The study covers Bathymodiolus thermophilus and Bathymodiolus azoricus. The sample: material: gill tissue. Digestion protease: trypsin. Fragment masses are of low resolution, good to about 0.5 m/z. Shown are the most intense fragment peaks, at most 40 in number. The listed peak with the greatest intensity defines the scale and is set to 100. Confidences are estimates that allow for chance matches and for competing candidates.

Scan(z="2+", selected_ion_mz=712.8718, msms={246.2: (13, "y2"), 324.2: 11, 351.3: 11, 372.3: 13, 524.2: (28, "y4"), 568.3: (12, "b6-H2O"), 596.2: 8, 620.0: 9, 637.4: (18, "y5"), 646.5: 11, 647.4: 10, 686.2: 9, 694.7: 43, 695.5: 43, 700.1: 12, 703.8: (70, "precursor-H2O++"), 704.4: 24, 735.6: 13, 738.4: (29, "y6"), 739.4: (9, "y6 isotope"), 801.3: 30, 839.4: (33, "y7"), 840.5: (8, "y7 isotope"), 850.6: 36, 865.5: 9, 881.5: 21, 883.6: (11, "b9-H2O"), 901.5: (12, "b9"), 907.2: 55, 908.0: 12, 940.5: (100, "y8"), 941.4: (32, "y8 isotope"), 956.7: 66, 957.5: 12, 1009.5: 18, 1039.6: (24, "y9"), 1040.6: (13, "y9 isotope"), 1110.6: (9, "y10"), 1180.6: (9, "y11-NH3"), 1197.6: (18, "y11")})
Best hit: INSAVTTTIYDAR
Assignment confidence: 99%
Could also be: none
Mods: none
Formula: C61H101N17O22
Monoisotopic mass: 1423.7307 Da
Backbone bonds with an ion: 9 of 12